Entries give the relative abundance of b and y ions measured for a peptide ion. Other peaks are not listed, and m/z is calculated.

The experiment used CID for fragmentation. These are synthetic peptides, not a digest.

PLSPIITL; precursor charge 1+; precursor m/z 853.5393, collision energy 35
  m=298.176 h=16.9 (b3)
  m=346.234 h=3.6 (y3)
  m=395.229 h=2.6 (b4)
  m=459.318 h=0.9 (y4)
  m=508.313 h=33.8 (b5)
  m=556.370 h=65.2 (y5)
  m=621.397 h=100.0 (b6)
  m=643.403 h=21.5 (y6)
  m=722.445 h=48.1 (b7)
  m=756.487 h=0.4 (y7)

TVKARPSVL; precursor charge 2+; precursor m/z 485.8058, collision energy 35
  m=201.123 h=7.5 (b2)
  m=231.170 h=1.2 (y2)
  m=278.682 h=0.1 (b5++)
  m=286.182 h=0.1 (y5++)
  m=318.202 h=0.3 (y3)
  m=321.700 h=0.2 (y6++)
  m=327.208 h=1.1 (b6++)
  m=329.218 h=1.4 (b3)
  m=370.724 h=5.2 (b7++)
  m=385.748 h=100.0 (y7++)
  m=400.255 h=3.1 (b4)
  m=415.255 h=8.0 (y4)
  m=420.259 h=20.3 (b8++)
  m=435.282 h=8.3 (y8++)
  m=556.357 h=8.9 (b5)
  m=571.356 h=6.3 (y5)
  m=642.393 h=33.1 (y6)
  m=653.409 h=0.2 (b6)
  m=740.441 h=0.9 (b7)
  m=770.488 h=40.2 (y7)
  m=839.510 h=2.8 (b8)
  m=869.557 h=0.3 (y8)

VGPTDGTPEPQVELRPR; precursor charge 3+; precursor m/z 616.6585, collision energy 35
  m=175.119 h=0.6 (y1)
  m=214.640 h=0.6 (y3++)
  m=254.150 h=1.9 (b3)
  m=271.182 h=6.1 (y4++)
  m=272.172 h=1.7 (y2)
  m=335.703 h=1.3 (y5++)
  m=355.198 h=4.5 (b4)
  m=385.238 h=2.2 (y6++)
  m=428.273 h=2.9 (y3)
  m=449.267 h=1.4 (y7++)
  m=470.225 h=23.7 (b5)
  m=497.793 h=42.7 (y8++)
  m=527.246 h=8.0 (b6)
  m=541.357 h=12.5 (y4)
  m=562.315 h=4.9 (y9++)
  m=610.841 h=44.3 (y10++)
  m=628.294 h=3.7 (b7)
  m=661.365 h=17.0 (y11++)
  m=670.399 h=2.6 (y5)
  m=689.875 h=100.0 (y12++)
  m=725.346 h=7.5 (b8)
  m=747.389 h=61.9 (y13++)
  m=769.468 h=1.4 (y6)
  m=788.902 h=7.9 (b15++)
  m=797.913 h=18.3 (y14++)
  m=837.428 h=10.2 (b16++)
  m=846.439 h=22.8 (y15++)
  m=854.389 h=3.0 (b9)
  m=874.950 h=27.3 (y16++)
  m=897.526 h=0.3 (y7)
  m=951.442 h=0.3 (b10)
  m=994.579 h=0.6 (y8)
  m=1307.611 h=0.5 (b13)

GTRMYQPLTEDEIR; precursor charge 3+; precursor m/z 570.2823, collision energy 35
  m=159.076 h=0.1 (b2)
  m=175.119 h=2.0 (y1)
  m=209.126 h=0.1 (y3++)
  m=223.613 h=0.6 (b4++)
  m=266.640 h=0.4 (y4++)
  m=288.203 h=10.4 (y2)
  m=305.144 h=1.1 (b5++)
  m=315.178 h=1.3 (b3)
  m=331.161 h=2.7 (y5++)
  m=369.174 h=25.9 (b6++)
  m=381.685 h=12.0 (y6++)
  m=417.700 h=17.9 (b7++)
  m=438.227 h=0.2 (y7++)
  m=446.218 h=2.0 (b4)
  m=474.242 h=86.5 (b8++)
  m=486.753 h=100.0 (y8++)
  m=524.766 h=28.1 (b9++)
  m=532.273 h=16.5 (y4)
  m=550.783 h=6.3 (y9++)
  m=589.287 h=9.0 (b10++)
  m=609.281 h=5.1 (b5)
  m=632.314 h=0.6 (y10++)
  m=646.801 h=3.3 (b11++)
  m=661.315 h=29.6 (y5)
  m=697.835 h=1.0 (y11++)
  m=737.340 h=64.8 (b6)
  m=762.363 h=91.5 (y6)
  m=767.864 h=7.1 (b13++)
  m=775.885 h=0.5 (y12++)
  m=826.409 h=0.3 (y13++)
  m=834.393 h=0.2 (b7)
  m=875.447 h=3.8 (y7)
  m=947.477 h=5.9 (b8)
  m=972.500 h=29.0 (y8)
  m=1048.524 h=0.7 (b9)
  m=1100.558 h=0.1 (y9)

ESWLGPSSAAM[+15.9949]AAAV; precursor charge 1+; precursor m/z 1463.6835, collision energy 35
  m=549.270 h=1.8 (y6)
  m=620.307 h=1.0 (y7)
  m=707.339 h=6.4 (y8)
  m=757.352 h=1.4 (b7)
  m=794.371 h=1.5 (y9)
  m=844.384 h=4.7 (b8)
  m=891.424 h=20.0 (y10)
  m=915.421 h=7.9 (b9)
  m=948.445 h=64.9 (y11)
  m=986.458 h=12.5 (b10)
  m=1061.530 h=27.3 (y12)
  m=1133.493 h=14.1 (b11)
  m=1204.530 h=18.2 (b12)
  m=1247.609 h=28.4 (y13)
  m=1275.567 h=65.3 (b13)
  m=1346.604 h=100.0 (b14)

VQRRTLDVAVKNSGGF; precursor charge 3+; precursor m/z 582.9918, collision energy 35
  m=166.086 h=0.6 (y1)
  m=223.108 h=2.0 (y2)
  m=228.134 h=0.5 (b2)
  m=270.672 h=1.4 (b4++)
  m=280.129 h=1.3 (y3)
  m=305.153 h=0.1 (y6++)
  m=321.196 h=1.4 (b5++)
  m=367.161 h=1.2 (y4)
  m=377.738 h=1.6 (b6++)
  m=384.235 h=0.6 (b3)
  m=390.206 h=0.5 (y8++)
  m=435.251 h=100.0 (b7++)
  m=481.204 h=1.6 (y5)
  m=484.785 h=4.2 (b8++)
  m=497.254 h=2.0 (y10++)
  m=520.304 h=11.7 (b9++)
  m=540.336 h=0.6 (b4)
  m=553.796 h=0.4 (y11++)
  m=569.838 h=28.9 (b10++)
  m=604.320 h=0.1 (y12++)
  m=609.299 h=4.2 (y6)
  m=633.886 h=12.8 (b11++)
  m=641.384 h=0.2 (b5)
  m=682.370 h=6.9 (y13++)
  m=690.907 h=14.6 (b12++)
  m=708.367 h=3.7 (y7)
  m=734.423 h=2.9 (b13++)
  m=754.468 h=2.2 (b6)
  m=760.421 h=0.8 (y14++)
  m=762.934 h=5.0 (b14++)
  m=779.405 h=3.7 (y8)
  m=791.445 h=3.6 (b15++)
  m=824.450 h=0.2 (y15++)
  m=869.495 h=1.7 (b7)
  m=878.473 h=17.1 (y9)
  m=968.564 h=0.2 (b8)
  m=993.500 h=0.6 (y10)
  m=1039.601 h=0.1 (b9)
  m=1106.584 h=0.2 (y11)
  m=1138.669 h=0.2 (b10)
  m=1207.632 h=0.1 (y12)
  m=1363.733 h=0.1 (y13)

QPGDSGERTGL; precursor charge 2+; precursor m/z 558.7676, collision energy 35
  m=189.123 h=17.2 (y2)
  m=226.119 h=1.0 (b2)
  m=283.140 h=0.2 (b3)
  m=288.161 h=0.1 (y5++)
  m=290.171 h=35.3 (y3)
  m=360.188 h=1.4 (y7++)
  m=398.167 h=0.5 (b4)
  m=414.186 h=2.1 (b8++)
  m=446.212 h=100.0 (y9++)
  m=446.272 h=100.0 (y4)
  m=464.710 h=2.3 (b9++)
  m=485.199 h=19.3 (b5)
  m=493.220 h=16.2 (b10++)
  m=494.738 h=5.5 (y10++)
  m=575.315 h=17.5 (y5)
  m=632.336 h=93.1 (y6)
  m=671.263 h=1.9 (b7)
  m=719.368 h=46.6 (y7)
  m=827.364 h=1.3 (b8)
  m=834.395 h=2.8 (y8)
  m=891.417 h=6.6 (y9)
  m=928.412 h=0.4 (b9)
  m=985.433 h=0.3 (b10)
  m=988.469 h=0.7 (y10)

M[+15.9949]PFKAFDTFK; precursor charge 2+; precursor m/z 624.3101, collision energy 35
  m=245.095 h=8.7 (b2)
  m=294.181 h=10.7 (y2)
  m=296.152 h=0.8 (b5++)
  m=329.166 h=3.1 (y5++)
  m=392.164 h=17.6 (b3)
  m=395.229 h=100.0 (y3)
  m=428.732 h=4.5 (y7++)
  m=477.723 h=6.9 (b8++)
  m=502.266 h=34.7 (y8++)
  m=510.256 h=16.2 (y4)
  m=520.259 h=7.9 (b4)
  m=550.792 h=31.5 (y9++)
  m=551.257 h=31.5 (b9++)
  m=591.296 h=15.1 (b5)
  m=657.324 h=22.2 (y5)
  m=728.361 h=77.9 (y6)
  m=738.364 h=4.3 (b6)
  m=853.391 h=65.0 (b7)
  m=856.456 h=60.9 (y7)
  m=954.439 h=5.5 (b8)
  m=1003.525 h=28.6 (y8)
  m=1100.578 h=10.8 (y9)
  m=1101.507 h=22.5 (b9)